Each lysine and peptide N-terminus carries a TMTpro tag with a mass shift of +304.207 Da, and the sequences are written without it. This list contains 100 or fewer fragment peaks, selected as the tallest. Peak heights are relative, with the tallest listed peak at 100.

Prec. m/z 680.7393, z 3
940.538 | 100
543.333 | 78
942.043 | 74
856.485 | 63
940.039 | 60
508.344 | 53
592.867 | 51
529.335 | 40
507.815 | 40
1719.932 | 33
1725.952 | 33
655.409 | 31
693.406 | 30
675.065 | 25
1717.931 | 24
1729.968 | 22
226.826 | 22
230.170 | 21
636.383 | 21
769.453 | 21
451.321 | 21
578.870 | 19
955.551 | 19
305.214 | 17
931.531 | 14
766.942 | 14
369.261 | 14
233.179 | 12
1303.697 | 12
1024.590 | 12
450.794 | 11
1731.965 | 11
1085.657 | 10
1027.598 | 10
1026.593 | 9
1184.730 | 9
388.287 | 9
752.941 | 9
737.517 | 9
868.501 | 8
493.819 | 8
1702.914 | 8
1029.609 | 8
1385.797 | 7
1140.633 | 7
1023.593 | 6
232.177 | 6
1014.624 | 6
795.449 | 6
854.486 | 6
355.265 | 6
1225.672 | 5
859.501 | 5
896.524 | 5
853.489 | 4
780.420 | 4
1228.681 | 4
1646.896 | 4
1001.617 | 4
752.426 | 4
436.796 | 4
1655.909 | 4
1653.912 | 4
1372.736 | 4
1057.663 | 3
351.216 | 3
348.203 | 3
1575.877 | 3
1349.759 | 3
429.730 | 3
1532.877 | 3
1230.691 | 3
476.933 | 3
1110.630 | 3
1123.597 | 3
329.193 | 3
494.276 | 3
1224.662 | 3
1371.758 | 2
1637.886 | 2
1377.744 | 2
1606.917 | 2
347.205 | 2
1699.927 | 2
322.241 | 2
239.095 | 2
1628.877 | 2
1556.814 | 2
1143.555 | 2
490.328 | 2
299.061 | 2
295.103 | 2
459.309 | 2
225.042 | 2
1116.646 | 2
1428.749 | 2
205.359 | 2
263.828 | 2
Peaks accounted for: {"b4(2+)": 543.333, "y5": 856.485, "y2": 508.344, "b5(2+)": 592.867, "b3(2+)": 507.815, "y3": 655.409, "b7(2+)": 693.406, "p-17(3+)": 675.065, "b6(2+)": 636.383, "y4": 769.453, "y1": 451.321, "y6": 955.551, "whole tag": 305.214, "b8(2+)": 766.942, "b1(2+)": 369.261, "y9": 1303.697, "b2(2+)": 450.794, "b4": 1085.657, "y7+i": 1027.598, "y7": 1026.593, "b5": 1184.730, "b1": 737.517, "b7": 1385.797, "y8": 1140.633, "b3": 1014.624, "b9(2+)": 795.449, "y4-17": 752.426, "a4": 1057.663, "b8": 1532.877, "y8-17": 1123.597, "y2-18": 490.328}
Top candidate: KYNAVSNFGK
Posterior probability: 99%
Close rivals: nothing close
Molecular formula: C75[13C]21H153N17[15N]6O24; Calculated mass: 2039.1985 Da; Mass error: -1.2 ppm; Intensity explained: 47%; Source protein: CDP-diacylglycerol--glycerol-3-phosphate 3-phosphatidyltransferase (pgsA, Q6MLT8); Position in protein: 60-69; Protein's organism: Bdellovibrio bacteriovorus; Measured neutral mass: 2039.196 Da

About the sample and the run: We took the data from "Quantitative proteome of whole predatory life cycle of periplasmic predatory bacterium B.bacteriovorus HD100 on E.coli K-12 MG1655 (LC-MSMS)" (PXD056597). The biological material was derived from Bdellovibrio bacteriovorus HD100. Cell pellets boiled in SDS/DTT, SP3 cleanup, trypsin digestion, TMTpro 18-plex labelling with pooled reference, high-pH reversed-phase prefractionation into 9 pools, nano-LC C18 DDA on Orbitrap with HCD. Sample details: strain: HD100 and K-12 MG1655; material: cell pellet; genotype: wild type; medium: Ca/HEPES buffer. The digest was prepared with trypsin. Analysis was carried out on Orbitrap Fusion Lumos.